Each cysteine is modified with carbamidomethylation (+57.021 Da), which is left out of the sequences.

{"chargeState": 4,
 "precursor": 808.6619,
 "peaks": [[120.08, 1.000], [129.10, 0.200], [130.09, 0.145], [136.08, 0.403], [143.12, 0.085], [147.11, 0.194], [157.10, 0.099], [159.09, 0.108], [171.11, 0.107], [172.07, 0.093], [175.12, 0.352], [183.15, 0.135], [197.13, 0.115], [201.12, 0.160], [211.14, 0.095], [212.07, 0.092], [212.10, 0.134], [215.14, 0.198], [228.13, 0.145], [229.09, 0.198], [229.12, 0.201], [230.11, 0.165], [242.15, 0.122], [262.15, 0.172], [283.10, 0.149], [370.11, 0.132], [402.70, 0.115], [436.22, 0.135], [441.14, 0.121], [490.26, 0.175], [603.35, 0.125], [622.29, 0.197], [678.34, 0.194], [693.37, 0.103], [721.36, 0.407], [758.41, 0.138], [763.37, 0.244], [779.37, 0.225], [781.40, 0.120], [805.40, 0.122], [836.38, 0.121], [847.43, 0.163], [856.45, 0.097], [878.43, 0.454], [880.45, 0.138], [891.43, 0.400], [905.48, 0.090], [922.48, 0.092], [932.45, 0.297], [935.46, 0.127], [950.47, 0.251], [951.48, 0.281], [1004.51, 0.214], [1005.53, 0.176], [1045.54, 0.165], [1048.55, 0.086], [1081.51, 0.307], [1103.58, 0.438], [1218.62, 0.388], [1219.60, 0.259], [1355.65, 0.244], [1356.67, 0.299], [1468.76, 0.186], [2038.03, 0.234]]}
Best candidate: VAGHAEGVTQMLNNVEILHDVIQCISVER
Est. probability: 99%
Calculated mass: 3230.6176 Da
Mass error: +0.3 ppm
Backbone bonds with an ion: 19 of 28
Source protein: 26S proteasome non-ATPase regulatory subunit 5 (psmd5, F1QU35)
Location: 111-139
Measured neutral mass: 3230.618 Da
Order not shown by the fragments: V1-A2, H4-A5, E6-G7, T9-Q10, V15-I17, S26-E28
Matched peaks: int(GV-28) = 129.10, a2 = 143.12, int(GV) = 157.10, b2 = 171.11, y1 = 175.12, int(VT) = 201.12, int(TQ-18) = 212.10, b3 = 228.13, int(NN) = 229.09, int(VE) = 229.12, int(TQ) = 230.11, int(IQ) = 242.15, b9-18(2+) = 402.70, b5 = 436.22, y4 = 490.26, y5 = 603.35, b7 = 622.29, y11(2+) = 678.34, a8 = 693.37, b8 = 721.36, y6 = 763.37, y14-17(2+) = 847.43, y7 = 891.43, y15(2+) = 905.48, a10 = 922.48, b10-18 = 932.45, b10 = 950.47, b10 13C = 951.48, y8 = 1004.51, b11 = 1081.51, y9 = 1103.58, y10 = 1218.62, y11 = 1355.65, y12 = 1468.76, y17 = 2038.03

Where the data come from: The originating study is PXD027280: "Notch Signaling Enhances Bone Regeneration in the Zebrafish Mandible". The sample was taken from Danio rerio. Sample details: material: regenerating mandible tissue. The digest was prepared with trypsin. Analysis was carried out on Q Exactive HF. Charge deconvolution was applied to those fragments whose charge was readable.